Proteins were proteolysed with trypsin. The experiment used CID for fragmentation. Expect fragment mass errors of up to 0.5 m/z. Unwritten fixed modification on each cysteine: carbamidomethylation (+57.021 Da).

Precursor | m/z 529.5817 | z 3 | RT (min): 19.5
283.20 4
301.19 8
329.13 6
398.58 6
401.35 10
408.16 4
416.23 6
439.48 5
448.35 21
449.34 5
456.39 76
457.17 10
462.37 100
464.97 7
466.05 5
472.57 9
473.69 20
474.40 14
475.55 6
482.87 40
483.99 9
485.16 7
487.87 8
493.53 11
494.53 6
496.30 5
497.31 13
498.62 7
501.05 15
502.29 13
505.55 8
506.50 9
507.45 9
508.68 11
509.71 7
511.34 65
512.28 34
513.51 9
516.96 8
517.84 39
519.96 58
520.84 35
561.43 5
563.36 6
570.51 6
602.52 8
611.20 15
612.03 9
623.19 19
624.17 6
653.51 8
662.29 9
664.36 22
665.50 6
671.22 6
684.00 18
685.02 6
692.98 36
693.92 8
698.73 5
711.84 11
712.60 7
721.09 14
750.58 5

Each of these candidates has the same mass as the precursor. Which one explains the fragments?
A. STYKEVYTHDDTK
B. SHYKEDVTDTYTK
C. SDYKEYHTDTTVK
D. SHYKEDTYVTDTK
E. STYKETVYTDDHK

Option C. Counting the matched b and y ions gives 2 for A, 3 for B, 15 for C, 4 for D and 3 for E.

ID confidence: almost certain, 99%
Peak annotations:
448.35 → y4
563.36 → y5 +D
664.36 → y6 +T
401.35 → y7^2 +H
482.87 → y8^2 +Y
692.98 → y11^2 +YKE
750.58 → y12^2 +D
623.19 → b5
721.09 → b12^2
462.37 → b7^2 or y11^3
449.34 → y4 13C
624.17 → b5 13C
665.50 → y6 13C